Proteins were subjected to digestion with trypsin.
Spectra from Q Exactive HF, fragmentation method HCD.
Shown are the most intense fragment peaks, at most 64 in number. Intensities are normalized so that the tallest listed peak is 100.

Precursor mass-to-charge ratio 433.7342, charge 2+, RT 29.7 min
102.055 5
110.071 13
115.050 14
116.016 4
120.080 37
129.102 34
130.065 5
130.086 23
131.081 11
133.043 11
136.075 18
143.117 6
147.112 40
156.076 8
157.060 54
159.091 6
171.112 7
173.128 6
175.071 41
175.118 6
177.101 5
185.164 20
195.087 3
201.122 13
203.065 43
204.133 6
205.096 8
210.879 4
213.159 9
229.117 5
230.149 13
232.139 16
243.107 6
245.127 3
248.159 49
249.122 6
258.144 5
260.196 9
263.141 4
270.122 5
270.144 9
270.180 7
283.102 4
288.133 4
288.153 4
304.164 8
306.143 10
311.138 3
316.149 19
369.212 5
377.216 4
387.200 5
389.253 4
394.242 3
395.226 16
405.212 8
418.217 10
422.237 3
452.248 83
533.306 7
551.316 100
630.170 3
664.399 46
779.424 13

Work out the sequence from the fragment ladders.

Precursor record: m/z 433.7342 | charge 2+ | neutral mass 865.454 Da.

y series (read from the C-terminus; start 19.018, water plus a proton):
y1 147.112: +128.094 = K
y2 248.159: +101.047 = T
y3 395.226: +147.067 = F
y4 452.248: +57.022 = G
y5 551.316: +99.068 = V
y6 664.399: +113.083 = L/I
y7 779.424: +115.025 = D
Gap between the last y ion and the whole peptide (MH+): 87.04 = S

b ladder, read from the N-terminal end, beginning with a proton (1.007):
b2 203.065: +202.058 = tentatively A + M, or D + S, order unknown
b3 316.149: +113.084 = L/I

Spectrum assigned to SDIVGFTK (calc. 865.455 Da). These steps cannot tell L from I.

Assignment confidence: very strong, 99%
Fragment ions: 147.112 [y1], 248.159 [y2], 395.226 [y3], 452.248 [y4], 551.316 [y5], 664.399 [y6], 779.424 [y7], 203.065 [b2], 316.149 [b3], 129.102 [y1-H2O], 130.086 [y1-NH3], 230.149 [y2-H2O], 377.216 [y3-H2O], 533.306 [y5-H2O], 175.071 [a2], 288.153 [a3], 177.101 [GF-CO internal], 185.164 [IV-CO internal], 201.122 [DI-CO internal], 205.096 [GF internal], 213.159 [IV internal], 229.117 [DI internal], 249.122 [FT internal], 270.180 [IVG internal], 288.133 [GFT-H2O internal], 304.164 [VGF internal], 306.143 [GFT internal], 405.212 [VGFT internal], 120.080 [imm. F]